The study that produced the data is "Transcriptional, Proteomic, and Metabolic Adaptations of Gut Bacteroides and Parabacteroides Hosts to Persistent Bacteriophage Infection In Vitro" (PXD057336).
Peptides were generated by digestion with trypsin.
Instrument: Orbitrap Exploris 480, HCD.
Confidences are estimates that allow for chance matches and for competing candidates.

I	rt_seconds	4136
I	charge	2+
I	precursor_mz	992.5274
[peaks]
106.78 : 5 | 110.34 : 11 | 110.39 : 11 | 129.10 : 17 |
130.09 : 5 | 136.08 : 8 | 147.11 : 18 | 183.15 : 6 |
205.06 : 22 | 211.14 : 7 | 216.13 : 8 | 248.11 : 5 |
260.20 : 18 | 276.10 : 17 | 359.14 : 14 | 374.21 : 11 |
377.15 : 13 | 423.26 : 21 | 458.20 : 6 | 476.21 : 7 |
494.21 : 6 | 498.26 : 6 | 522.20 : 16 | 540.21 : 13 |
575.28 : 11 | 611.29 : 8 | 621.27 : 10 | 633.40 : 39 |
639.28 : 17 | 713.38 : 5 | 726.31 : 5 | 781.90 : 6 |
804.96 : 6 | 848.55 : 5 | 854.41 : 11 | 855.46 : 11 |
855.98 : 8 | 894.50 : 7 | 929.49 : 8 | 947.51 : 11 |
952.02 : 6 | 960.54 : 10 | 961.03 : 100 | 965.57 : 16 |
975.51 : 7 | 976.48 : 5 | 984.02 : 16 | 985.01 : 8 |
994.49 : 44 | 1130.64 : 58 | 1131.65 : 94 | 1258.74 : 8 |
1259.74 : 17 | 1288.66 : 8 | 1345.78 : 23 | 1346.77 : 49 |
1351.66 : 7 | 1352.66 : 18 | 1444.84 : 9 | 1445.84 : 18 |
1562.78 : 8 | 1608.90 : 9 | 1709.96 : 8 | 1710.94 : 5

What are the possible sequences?
M(+15.99)GATYVSKPGETLPIYLK [99%]

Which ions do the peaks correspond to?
{"y(10)": 1130.64, "y(5)": 633.40, "y(12)": 1345.78, "b(2)": 205.06, "y(3)": 423.26, "y(1)": 147.11, "y(2)": 260.20, "b(6)": 639.28, "y(1)-H2O": 129.10, "b(3)": 276.10, "precursor-NH3++": 984.02, "b(5)-H2O": 522.20, "b(4)-H2O": 359.14, "b(5)": 540.21, "b(4)": 377.15, "b(8)": 854.41, "b(6)-CH4SO": 575.28, "internal-PIY": 374.21, "b(6)-H2O": 621.27, "y(13)": 1444.84, "a(6)": 611.29, "y(11)": 1258.74, "immonium Y": 136.08, "b(5)-CH4SO": 476.21, "b(13)": 1351.66, "internal-PGETL": 498.26, "b(7)": 726.31, "y(1)-NH3": 130.09, "a(3)": 248.11}

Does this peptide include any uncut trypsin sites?
No missed sites.

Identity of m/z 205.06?
That peak, m/z 205.06, is b(2): the first 2 residues (MG), charge 1+.

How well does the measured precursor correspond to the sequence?
With a calculated m/z of 992.5266, the error comes to +0.8 ppm.

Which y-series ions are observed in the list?
y1, y2, y3, y5, y10, y11, y12 and y13.